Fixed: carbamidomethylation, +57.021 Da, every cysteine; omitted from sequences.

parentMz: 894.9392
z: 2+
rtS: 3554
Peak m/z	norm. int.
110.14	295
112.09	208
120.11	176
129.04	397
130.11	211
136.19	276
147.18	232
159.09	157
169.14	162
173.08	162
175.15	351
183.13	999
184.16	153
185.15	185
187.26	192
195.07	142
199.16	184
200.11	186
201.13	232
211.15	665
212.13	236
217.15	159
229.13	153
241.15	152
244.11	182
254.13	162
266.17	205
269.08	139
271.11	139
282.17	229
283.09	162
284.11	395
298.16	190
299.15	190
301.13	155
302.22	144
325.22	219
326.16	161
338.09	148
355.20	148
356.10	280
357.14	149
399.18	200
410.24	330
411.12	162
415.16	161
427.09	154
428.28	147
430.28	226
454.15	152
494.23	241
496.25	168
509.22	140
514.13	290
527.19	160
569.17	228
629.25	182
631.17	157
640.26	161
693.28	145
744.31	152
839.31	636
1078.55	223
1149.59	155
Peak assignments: 110.14 [imm. H]; 136.19 [imm. Y]; 175.15 [y1]; 183.13 [a2]; 211.15 [b2]; 325.22 [b3]; 454.15 [b4]; 494.23 [y4]; 569.17 [b5]; 640.26 [b6]; 693.28 [b7-H2O]; 744.31 [y6]; 1078.55 [y9]; 1149.59 [y10]
Possible peptides:
  (+26)-AINEDAAGNYIHYGVR: good
Calculated monoisotopic mass: 1787.8591 Da
Precursor error: +2.7 ppm
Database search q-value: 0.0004
Stretches of unproven order: A1-I2, G8-Y10, I11-H12, Y13-V15

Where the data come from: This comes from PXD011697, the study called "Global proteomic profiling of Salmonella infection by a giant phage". Taxon: Salmonella phage SPN3US. Experimental condition: material: cells; medium: M9CA medium with glucose. Digest: trypsin. Spectra were acquired on Orbitrap Fusion Lumos. Fragment m/z values are accurate only to about 0.5.